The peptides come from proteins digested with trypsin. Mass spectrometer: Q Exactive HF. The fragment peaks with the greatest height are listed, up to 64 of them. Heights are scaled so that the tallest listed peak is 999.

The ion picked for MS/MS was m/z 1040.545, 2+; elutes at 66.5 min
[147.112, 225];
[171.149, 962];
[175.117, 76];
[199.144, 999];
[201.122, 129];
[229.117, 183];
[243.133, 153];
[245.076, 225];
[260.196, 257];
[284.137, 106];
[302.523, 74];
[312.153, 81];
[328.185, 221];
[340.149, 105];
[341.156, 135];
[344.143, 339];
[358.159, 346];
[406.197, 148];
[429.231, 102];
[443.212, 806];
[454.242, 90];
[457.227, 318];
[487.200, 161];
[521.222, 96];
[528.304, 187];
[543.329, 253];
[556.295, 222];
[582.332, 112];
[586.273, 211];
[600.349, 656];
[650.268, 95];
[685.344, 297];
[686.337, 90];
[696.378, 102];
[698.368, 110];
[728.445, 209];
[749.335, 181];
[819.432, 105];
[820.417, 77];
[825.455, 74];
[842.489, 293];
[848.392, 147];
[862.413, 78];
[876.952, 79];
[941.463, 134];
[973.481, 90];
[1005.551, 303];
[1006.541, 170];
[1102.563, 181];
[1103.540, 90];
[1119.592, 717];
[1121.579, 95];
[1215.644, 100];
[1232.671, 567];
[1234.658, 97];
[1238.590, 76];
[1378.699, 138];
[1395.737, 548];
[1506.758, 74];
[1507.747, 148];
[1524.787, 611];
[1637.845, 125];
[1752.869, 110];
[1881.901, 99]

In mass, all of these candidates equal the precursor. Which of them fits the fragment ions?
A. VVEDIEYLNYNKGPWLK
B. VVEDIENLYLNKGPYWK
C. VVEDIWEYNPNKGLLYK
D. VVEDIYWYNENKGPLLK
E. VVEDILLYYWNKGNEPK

Option A, VVEDIEYLNYNKGPWLK. Matched b and y ions per candidate: 25 for A, 16 for B, 12 for C, 13 for D and 12 for E.

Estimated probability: 99%
Explained peaks:
ion	m/z
y1	147.112
a2	171.149
b2	199.144
internal-VE-CO	201.122
internal-VE	229.117
internal-IE	243.133
internal-ED	245.076
y2	260.196
internal-PW	284.137
b3	328.185
internal-EDI-H2O	340.149
internal-VED	344.143
internal-EDI	358.159
internal-IEY	406.197
b4	443.212
internal-GPWL	454.242
internal-VEDI	457.227
internal-EDIE	487.200
internal-DIEY	521.222
a5	528.304
y4	543.329
b5	556.295
y5	600.349
b6	685.344
y11++	698.368
y6	728.445
y13++	819.432
y7-NH3	825.455
y7	842.489
b7	848.392
y14++	876.952
y15++	941.463
y8	1005.551
y9-NH3	1102.563
y9	1119.592
y10-NH3	1215.644
y10	1232.671
b10	1238.590
y11-NH3	1378.699
y11	1395.737
y12-H2O	1506.758
y12-NH3	1507.747
y12	1524.787
y13	1637.845
y14	1752.869
y15	1881.901